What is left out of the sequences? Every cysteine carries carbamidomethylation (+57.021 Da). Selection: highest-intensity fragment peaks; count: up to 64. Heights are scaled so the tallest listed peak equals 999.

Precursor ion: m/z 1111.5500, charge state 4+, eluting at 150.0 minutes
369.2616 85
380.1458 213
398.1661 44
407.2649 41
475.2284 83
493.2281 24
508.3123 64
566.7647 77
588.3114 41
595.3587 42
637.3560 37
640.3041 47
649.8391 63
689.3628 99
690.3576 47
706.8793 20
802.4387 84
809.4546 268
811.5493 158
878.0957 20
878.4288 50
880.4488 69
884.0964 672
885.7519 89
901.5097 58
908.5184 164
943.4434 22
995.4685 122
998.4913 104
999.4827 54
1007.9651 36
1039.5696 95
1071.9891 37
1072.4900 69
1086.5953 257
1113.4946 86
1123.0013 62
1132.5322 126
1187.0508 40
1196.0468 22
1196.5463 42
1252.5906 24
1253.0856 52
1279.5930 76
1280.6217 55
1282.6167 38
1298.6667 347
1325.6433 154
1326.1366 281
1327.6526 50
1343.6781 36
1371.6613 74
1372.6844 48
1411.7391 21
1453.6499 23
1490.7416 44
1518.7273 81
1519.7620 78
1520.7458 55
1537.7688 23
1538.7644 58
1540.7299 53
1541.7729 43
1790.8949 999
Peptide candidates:
1. [+42.0106]-LCYVALDFEQEMVRAAASSSPERSYELPDGQVITIGNER, uncertain, 60%
2. something else, uncertain, 40%
Measured neutral mass: 4442.171 Da
Assignments: 1790.8949 = y16, 1298.6667 = y12, 1086.5953 = y10, 380.1458 = internal SYE, 689.3628 = y6, 802.4387 = y7, 475.2284 = y4, 649.8391 = y12++, 901.5097 = y8, 398.1661 = internal PDGQ, 588.3114 = y5, 493.2281 = internal SYEL, 1411.7391 = y13

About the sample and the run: In terms of species, the sample is from Homo sapiens. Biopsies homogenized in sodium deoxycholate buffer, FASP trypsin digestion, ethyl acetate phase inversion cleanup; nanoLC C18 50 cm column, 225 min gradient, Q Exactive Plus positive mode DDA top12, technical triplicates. Conditions of this sample: material: colon mucosa biopsy (sigmoid); clinical group: healthy control; method: nanoLC C18, Q Exactive Plus, positive DDA, label-free. Digestion of the proteins employed trypsin. Method used for fragmentation: HCD.